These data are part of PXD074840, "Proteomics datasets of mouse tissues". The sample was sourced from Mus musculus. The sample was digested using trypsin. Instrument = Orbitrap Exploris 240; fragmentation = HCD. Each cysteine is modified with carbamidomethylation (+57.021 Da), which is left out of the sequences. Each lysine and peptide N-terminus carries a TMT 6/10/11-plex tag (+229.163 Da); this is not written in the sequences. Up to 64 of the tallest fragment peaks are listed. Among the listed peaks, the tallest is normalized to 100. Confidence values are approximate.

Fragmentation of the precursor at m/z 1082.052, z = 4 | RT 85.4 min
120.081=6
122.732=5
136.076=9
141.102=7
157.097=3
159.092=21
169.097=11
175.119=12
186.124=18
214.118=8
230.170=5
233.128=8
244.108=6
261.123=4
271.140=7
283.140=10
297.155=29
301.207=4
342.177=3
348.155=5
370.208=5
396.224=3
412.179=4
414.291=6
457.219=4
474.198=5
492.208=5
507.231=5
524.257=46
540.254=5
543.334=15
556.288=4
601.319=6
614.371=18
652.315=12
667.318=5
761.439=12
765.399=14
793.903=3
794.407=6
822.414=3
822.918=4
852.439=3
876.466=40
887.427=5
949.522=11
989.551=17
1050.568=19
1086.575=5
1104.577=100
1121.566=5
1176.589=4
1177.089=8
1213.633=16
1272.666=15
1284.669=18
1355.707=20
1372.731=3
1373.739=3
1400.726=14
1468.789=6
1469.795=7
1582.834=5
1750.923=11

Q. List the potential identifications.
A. ALEAFDLDPAQWGVNVQPYSGSPANLAAYTALLQPHDR, high

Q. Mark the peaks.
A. y1 = 175.119; y4 = 524.257; y5 = 652.315; y6 = 765.399; y8 = 949.522; y9 = 1050.568; y10 = 1213.633; y11 = 1284.669; y12 = 1355.707; y13 = 1468.789; y14 = 1582.834; y16 = 1750.923; y21^2 = 1121.566; b1 = 301.207; b2 = 414.291; b3 = 543.334; b4 = 614.371; b5 = 761.439; b6 = 876.466; b7 = 989.551; b8 = 1104.577; b10 = 1272.666; b11 = 1400.726; y4-17 = 507.231; y22-18^2 = 1176.589; y22-17^2 = 1177.089; b8-18 = 1086.575; a11 = 1372.731; PA-28 internal = 141.102; GV internal = 157.097; PA internal = 169.097; VN-28 internal = 186.124; VN internal = 214.118; PY-28 internal = 233.128; WG internal = 244.108; PY internal = 261.123; GVN internal = 271.140; PAN internal = 283.140; PAQ internal = 297.155; NVQ internal = 342.177; EAF internal = 348.155; GVNV internal = 370.208; PANL internal = 396.224; DPAQ internal = 412.179; WGVN internal = 457.219; PYSGS internal = 492.208; PAQWG internal = 540.254; imm(F) = 120.081; imm(Y) = 136.076; imm(W) = 159.092; whole tag = 230.170; a11 13C = 1373.739; y13 13C = 1469.795

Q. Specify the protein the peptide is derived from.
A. Serine hydroxymethyltransferase, mitochondrial (Shmt2, Q9CZN7), residues 123 to 160.